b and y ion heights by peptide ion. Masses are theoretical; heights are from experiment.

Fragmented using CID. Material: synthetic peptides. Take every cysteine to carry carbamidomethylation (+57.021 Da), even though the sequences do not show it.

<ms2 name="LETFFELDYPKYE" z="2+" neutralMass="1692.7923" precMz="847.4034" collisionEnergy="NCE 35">
<data>
  <p mz="311.1237" intensity="10" ann="y(2)"/>
  <p mz="344.1816" intensity="4" ann="b(3)"/>
  <p mz="439.2187" intensity="9" ann="y(3)"/>
  <p mz="491.2500" intensity="2" ann="b(4)"/>
  <p mz="536.2715" intensity="100" ann="y(4)"/>
  <p mz="602.2820" intensity="2" ann="y(9)++"/>
  <p mz="638.3184" intensity="7" ann="b(5)"/>
  <p mz="692.3452" intensity="2" ann="b(11)++"/>
  <p mz="699.3348" intensity="57" ann="y(5)"/>
  <p mz="726.3401" intensity="9" ann="y(11)++"/>
  <p mz="767.3610" intensity="14" ann="b(6)"/>
  <p mz="773.8768" intensity="28" ann="b(12)++"/>
  <p mz="790.8614" intensity="4" ann="y(12)++"/>
  <p mz="814.3618" intensity="41" ann="y(6)"/>
  <p mz="880.4451" intensity="14" ann="b(7)"/>
  <p mz="927.4458" intensity="26" ann="y(7)"/>
  <p mz="995.4720" intensity="42" ann="b(8)"/>
  <p mz="1056.4884" intensity="27" ann="y(8)"/>
  <p mz="1158.5354" intensity="68" ann="b(9)"/>
  <p mz="1203.5569" intensity="26" ann="y(9)"/>
  <p mz="1255.5881" intensity="4" ann="b(10)"/>
  <p mz="1350.6252" intensity="9" ann="y(10)"/>
  <p mz="1383.6831" intensity="19" ann="b(11)"/>
  <p mz="1451.6730" intensity="17" ann="y(11)"/>
  <p mz="1546.7465" intensity="5" ann="b(12)"/>
</data>
</ms2>

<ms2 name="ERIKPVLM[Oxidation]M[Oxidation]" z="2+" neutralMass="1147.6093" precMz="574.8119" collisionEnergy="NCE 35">
<data>
  <p mz="166.0532" intensity="2" ann="y(1)"/>
  <p mz="286.1510" intensity="6" ann="b(2)"/>
  <p mz="313.0887" intensity="20" ann="y(2)"/>
  <p mz="362.2292" intensity="6" ann="b(6)++"/>
  <p mz="399.2350" intensity="4" ann="b(3)"/>
  <p mz="418.7713" intensity="4" ann="b(7)++"/>
  <p mz="426.1727" intensity="18" ann="y(3)"/>
  <p mz="492.2890" intensity="25" ann="b(8)++"/>
  <p mz="510.2906" intensity="100" ann="y(8)++"/>
  <p mz="525.2411" intensity="4" ann="y(4)"/>
  <p mz="527.3300" intensity="69" ann="b(4)"/>
  <p mz="622.2939" intensity="52" ann="y(5)"/>
  <p mz="624.3828" intensity="1" ann="b(5)"/>
  <p mz="723.4512" intensity="33" ann="b(6)"/>
  <p mz="750.3889" intensity="3" ann="y(6)"/>
  <p mz="836.5353" intensity="39" ann="b(7)"/>
  <p mz="863.4729" intensity="5" ann="y(7)"/>
  <p mz="983.5707" intensity="6" ann="b(8)"/>
</data>
</ms2>

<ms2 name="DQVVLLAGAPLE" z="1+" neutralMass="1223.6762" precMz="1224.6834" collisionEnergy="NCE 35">
<data>
  <p mz="555.3137" intensity="2" ann="b(5)"/>
  <p mz="557.2930" intensity="2" ann="y(6)"/>
  <p mz="668.3978" intensity="5" ann="b(6)"/>
  <p mz="670.3770" intensity="2" ann="y(7)"/>
  <p mz="739.4349" intensity="13" ann="b(7)"/>
  <p mz="783.4611" intensity="2" ann="y(8)"/>
  <p mz="796.4564" intensity="14" ann="b(8)"/>
  <p mz="867.4935" intensity="100" ann="b(9)"/>
  <p mz="964.5462" intensity="2" ann="b(10)"/>
  <p mz="1077.6302" intensity="10" ann="b(11)"/>
  <p mz="1109.6565" intensity="2" ann="y(11)"/>
</data>
</ms2>

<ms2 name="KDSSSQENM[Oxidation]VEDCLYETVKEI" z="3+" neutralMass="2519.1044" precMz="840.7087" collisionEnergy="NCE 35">
<data>
  <p mz="261.1445" intensity="4" ann="y(2)"/>
  <p mz="389.2395" intensity="19" ann="y(3)"/>
  <p mz="488.3079" intensity="5" ann="y(4)"/>
  <p mz="505.2253" intensity="2" ann="b(5)"/>
  <p mz="512.2060" intensity="5" ann="b(9)++"/>
  <p mz="561.7402" intensity="3" ann="b(10)++"/>
  <p mz="577.7917" intensity="1" ann="y(9)++"/>
  <p mz="589.3555" intensity="11" ann="y(5)"/>
  <p mz="626.2615" intensity="6" ann="b(11)++"/>
  <p mz="633.2839" intensity="3" ann="b(6)"/>
  <p mz="635.3052" intensity="2" ann="y(10)++"/>
  <p mz="683.7750" intensity="6" ann="b(12)++"/>
  <p mz="699.8265" intensity="6" ann="y(11)++"/>
  <p mz="718.3981" intensity="22" ann="y(6)"/>
  <p mz="749.3607" intensity="3" ann="y(12)++"/>
  <p mz="762.3264" intensity="6" ann="b(7)"/>
  <p mz="763.7903" intensity="6" ann="b(13)++"/>
  <p mz="820.3323" intensity="17" ann="b(14)++"/>
  <p mz="822.8784" intensity="10" ann="y(13)++"/>
  <p mz="876.3694" intensity="2" ann="b(8)"/>
  <p mz="879.8998" intensity="3" ann="y(14)++"/>
  <p mz="881.4615" intensity="18" ann="y(7)"/>
  <p mz="901.8640" intensity="17" ann="b(15)++"/>
  <p mz="944.4211" intensity="4" ann="y(15)++"/>
  <p mz="966.3853" intensity="20" ann="b(16)++"/>
  <p mz="994.5455" intensity="7" ann="y(8)"/>
  <p mz="1008.4504" intensity="13" ann="y(16)++"/>
  <p mz="1016.9092" intensity="19" ann="b(17)++"/>
  <p mz="1023.4048" intensity="5" ann="b(9)"/>
  <p mz="1051.9664" intensity="2" ann="y(17)++"/>
  <p mz="1066.4434" intensity="81" ann="b(18)++"/>
  <p mz="1122.4731" intensity="9" ann="b(10)"/>
  <p mz="1130.4908" intensity="70" ann="b(19)++"/>
  <p mz="1138.9985" intensity="3" ann="y(19)++"/>
  <p mz="1154.5762" intensity="4" ann="y(9)"/>
  <p mz="1195.0121" intensity="100" ann="b(20)++"/>
  <p mz="1196.5120" intensity="63" ann="y(20)++"/>
  <p mz="1251.5157" intensity="3" ann="b(11)"/>
  <p mz="1269.6031" intensity="5" ann="y(10)"/>
  <p mz="1366.5427" intensity="2" ann="b(12)"/>
  <p mz="1398.6458" intensity="4" ann="y(11)"/>
  <p mz="1497.7141" intensity="1" ann="y(12)"/>
</data>
</ms2>

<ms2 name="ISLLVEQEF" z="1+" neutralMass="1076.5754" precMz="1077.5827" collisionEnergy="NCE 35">
<data>
  <p mz="314.2074" intensity="2" ann="b(3)"/>
  <p mz="423.1874" intensity="3" ann="y(3)"/>
  <p mz="427.2915" intensity="3" ann="b(4)"/>
  <p mz="526.3599" intensity="11" ann="b(5)"/>
  <p mz="552.2300" intensity="6" ann="y(4)"/>
  <p mz="651.2985" intensity="9" ann="y(5)"/>
  <p mz="655.4025" intensity="11" ann="b(6)"/>
  <p mz="764.3825" intensity="10" ann="y(6)"/>
  <p mz="783.4611" intensity="30" ann="b(7)"/>
  <p mz="877.4666" intensity="16" ann="y(7)"/>
  <p mz="912.5037" intensity="100" ann="b(8)"/>
  <p mz="964.4986" intensity="2" ann="y(8)"/>
</data>
</ms2>

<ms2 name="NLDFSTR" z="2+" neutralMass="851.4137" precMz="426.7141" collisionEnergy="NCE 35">
<data>
  <p mz="175.1190" intensity="1" ann="y(1)"/>
  <p mz="228.1343" intensity="37" ann="b(2)"/>
  <p mz="276.1666" intensity="1" ann="y(2)"/>
  <p mz="343.1612" intensity="7" ann="b(3)"/>
  <p mz="363.1987" intensity="7" ann="y(3)"/>
  <p mz="369.6927" intensity="3" ann="y(6)++"/>
  <p mz="490.2296" intensity="4" ann="b(4)"/>
  <p mz="510.2671" intensity="20" ann="y(4)"/>
  <p mz="625.2940" intensity="100" ann="y(5)"/>
</data>
</ms2>

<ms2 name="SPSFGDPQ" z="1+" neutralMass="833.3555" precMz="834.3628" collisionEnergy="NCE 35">
<data>
  <p mz="244.1292" intensity="6" ann="y(2)"/>
  <p mz="359.1561" intensity="2" ann="y(3)"/>
  <p mz="416.1776" intensity="2" ann="y(4)"/>
  <p mz="419.1925" intensity="3" ann="b(4)"/>
  <p mz="476.2140" intensity="2" ann="b(5)"/>
  <p mz="563.2460" intensity="6" ann="y(5)"/>
  <p mz="591.2409" intensity="100" ann="b(6)"/>
  <p mz="650.2780" intensity="6" ann="y(6)"/>
  <p mz="747.3308" intensity="1" ann="y(7)"/>
</data>
</ms2>

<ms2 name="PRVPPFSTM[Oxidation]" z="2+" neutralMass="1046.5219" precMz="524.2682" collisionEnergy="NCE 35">
<data>
  <p mz="166.0532" intensity="29" ann="y(1)"/>
  <p mz="254.1611" intensity="51" ann="b(2)"/>
  <p mz="267.1009" intensity="36" ann="y(2)"/>
  <p mz="274.1712" intensity="1" ann="b(5)++"/>
  <p mz="353.2296" intensity="54" ann="b(3)"/>
  <p mz="354.1329" intensity="28" ann="y(3)"/>
  <p mz="391.2214" intensity="4" ann="b(7)++"/>
  <p mz="441.7452" intensity="14" ann="b(8)++"/>
  <p mz="450.2823" intensity="22" ann="b(4)"/>
  <p mz="475.7419" intensity="2" ann="y(8)++"/>
  <p mz="501.2014" intensity="9" ann="y(4)"/>
  <p mz="547.3351" intensity="5" ann="b(5)"/>
  <p mz="598.2542" intensity="26" ann="y(5)"/>
  <p mz="694.4035" intensity="94" ann="b(6)"/>
  <p mz="695.3069" intensity="100" ann="y(6)"/>
  <p mz="781.4355" intensity="42" ann="b(7)"/>
  <p mz="794.3753" intensity="32" ann="y(7)"/>
  <p mz="882.4832" intensity="46" ann="b(8)"/>
  <p mz="950.4764" intensity="1" ann="y(8)"/>
</data>
</ms2>

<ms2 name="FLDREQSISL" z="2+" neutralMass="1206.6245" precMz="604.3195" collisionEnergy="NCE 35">
<data>
  <p mz="219.1339" intensity="44" ann="y(2)"/>
  <p mz="261.1598" intensity="3" ann="b(2)"/>
  <p mz="332.2180" intensity="3" ann="y(3)"/>
  <p mz="376.1867" intensity="2" ann="b(3)"/>
  <p mz="395.1981" intensity="1" ann="b(6)++"/>
  <p mz="419.2500" intensity="7" ann="y(4)"/>
  <p mz="438.7141" intensity="4" ann="b(7)++"/>
  <p mz="474.2433" intensity="5" ann="y(8)++"/>
  <p mz="495.2562" intensity="19" ann="b(8)++"/>
  <p mz="530.7853" intensity="16" ann="y(9)++"/>
  <p mz="532.2878" intensity="4" ann="b(4)"/>
  <p mz="538.7722" intensity="58" ann="b(9)++"/>
  <p mz="547.3086" intensity="12" ann="y(5)"/>
  <p mz="661.3304" intensity="4" ann="b(5)"/>
  <p mz="789.3890" intensity="22" ann="b(6)"/>
  <p mz="832.4523" intensity="3" ann="y(7)"/>
  <p mz="876.4210" intensity="16" ann="b(7)"/>
  <p mz="947.4792" intensity="9" ann="y(8)"/>
  <p mz="989.5051" intensity="100" ann="b(8)"/>
  <p mz="1076.5371" intensity="3" ann="b(9)"/>
</data>
</ms2>

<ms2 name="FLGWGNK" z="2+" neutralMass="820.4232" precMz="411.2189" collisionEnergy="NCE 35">
<data>
  <p mz="261.1598" intensity="26" ann="b(2)"/>
  <p mz="318.1812" intensity="6" ann="b(3)"/>
  <p mz="504.2605" intensity="6" ann="b(4)"/>
  <p mz="561.2820" intensity="100" ann="b(5)"/>
  <p mz="674.3621" intensity="5" ann="y(6)"/>
  <p mz="675.3250" intensity="2" ann="b(6)"/>
</data>
</ms2>